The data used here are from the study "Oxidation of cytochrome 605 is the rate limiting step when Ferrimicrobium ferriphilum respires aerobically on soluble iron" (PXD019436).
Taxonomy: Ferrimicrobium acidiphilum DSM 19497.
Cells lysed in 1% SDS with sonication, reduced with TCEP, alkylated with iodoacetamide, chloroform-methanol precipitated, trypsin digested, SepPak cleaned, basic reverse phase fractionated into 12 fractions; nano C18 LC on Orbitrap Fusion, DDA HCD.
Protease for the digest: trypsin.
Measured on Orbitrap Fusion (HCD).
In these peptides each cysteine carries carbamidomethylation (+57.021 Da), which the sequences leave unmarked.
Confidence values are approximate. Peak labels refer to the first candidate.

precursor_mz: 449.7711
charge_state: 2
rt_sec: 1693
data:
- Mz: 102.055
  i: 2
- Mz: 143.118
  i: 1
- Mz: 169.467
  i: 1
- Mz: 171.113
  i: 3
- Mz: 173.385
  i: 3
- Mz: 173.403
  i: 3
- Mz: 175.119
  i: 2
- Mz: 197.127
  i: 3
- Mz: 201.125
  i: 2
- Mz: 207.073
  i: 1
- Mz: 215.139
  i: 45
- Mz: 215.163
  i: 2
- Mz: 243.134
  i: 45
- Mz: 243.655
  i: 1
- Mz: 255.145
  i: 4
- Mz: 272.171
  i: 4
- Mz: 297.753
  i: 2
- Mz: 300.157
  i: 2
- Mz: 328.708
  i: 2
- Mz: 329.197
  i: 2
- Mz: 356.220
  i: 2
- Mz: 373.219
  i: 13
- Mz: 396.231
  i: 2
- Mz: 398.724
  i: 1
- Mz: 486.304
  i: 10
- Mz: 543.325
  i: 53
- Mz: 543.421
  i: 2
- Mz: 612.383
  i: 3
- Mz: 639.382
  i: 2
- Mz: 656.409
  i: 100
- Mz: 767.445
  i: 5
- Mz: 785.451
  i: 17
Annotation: 175.119 y1 +R, 272.171 y2 +P, 373.219 y3 +T, 486.304 y4 +I, 243.655 y4++, 543.325 y5 +G, 656.409 y6 +L, 328.708 y6++, 785.451 y7 +E, 243.134 b2 +LE, 356.220 b3 +L, 255.145 y2-NH3, 639.382 y6-NH3, 767.445 y7-H2O, 215.139 a2, 143.118 internal LG-CO, 171.113 internal LG, 300.157 internal ELG, 102.055 E immonium
Matches:
  LELGITPR	almost certain
Modified residues: none
Chemical formula: C40H71N11O12
Calculated monoisotopic mass: 897.5284 Da
Mass error: -0.8 ppm
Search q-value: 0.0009
Source protein: Dihydroxy-acid dehydratase (ilvD, A0A0D8FWM1)
Measured neutral mass: 897.528 Da
Order taken from the database: none